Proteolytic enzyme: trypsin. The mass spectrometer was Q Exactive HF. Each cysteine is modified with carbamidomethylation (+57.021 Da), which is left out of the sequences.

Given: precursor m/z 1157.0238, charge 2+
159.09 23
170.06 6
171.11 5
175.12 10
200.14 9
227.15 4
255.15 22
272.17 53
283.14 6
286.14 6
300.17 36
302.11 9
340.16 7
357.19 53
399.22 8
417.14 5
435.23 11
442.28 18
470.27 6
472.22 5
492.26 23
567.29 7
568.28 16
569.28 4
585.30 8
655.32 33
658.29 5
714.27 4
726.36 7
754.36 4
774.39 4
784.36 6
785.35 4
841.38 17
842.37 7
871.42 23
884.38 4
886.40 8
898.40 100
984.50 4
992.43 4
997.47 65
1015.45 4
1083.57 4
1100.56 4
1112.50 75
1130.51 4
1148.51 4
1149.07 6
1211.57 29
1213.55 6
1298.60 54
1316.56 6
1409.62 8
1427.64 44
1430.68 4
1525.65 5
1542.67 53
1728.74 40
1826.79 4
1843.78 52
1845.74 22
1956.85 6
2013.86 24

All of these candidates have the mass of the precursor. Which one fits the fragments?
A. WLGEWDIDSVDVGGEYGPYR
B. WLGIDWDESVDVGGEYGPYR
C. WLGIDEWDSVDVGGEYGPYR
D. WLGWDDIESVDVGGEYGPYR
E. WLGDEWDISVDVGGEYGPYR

Which one? B, WLGIDWDESVDVGGEYGPYR.

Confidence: 98%
Peaks accounted for: 159.09 (imm(W)), 171.11 (internal-LG), 175.12 (y1), 272.17 (a2), 286.14 (internal-GID), 300.17 (b2), 302.11 (internal-DW), 357.19 (b3), 399.22 (internal-LGID), 417.14 (internal-DWD), 435.23 (y3), 442.28 (a4), 470.27 (b4), 472.22 (internal-GIDW), 492.26 (y4), 567.29 (b5-18), 585.30 (b5), 655.32 (y5), 784.36 (y6), 841.38 (y7), 886.40 (b7), 898.40 (y8), 997.47 (y9), 1015.45 (b8), 1112.50 (y10), 1148.51 (p-17^2), 1211.57 (y11), 1298.60 (y12), 1316.56 (b11), 1409.62 (y13-18), 1427.64 (y13), 1525.65 (y14-17), 1542.67 (y14), 1728.74 (y15), 1843.78 (y16), 1956.85 (y17), 2013.86 (y18)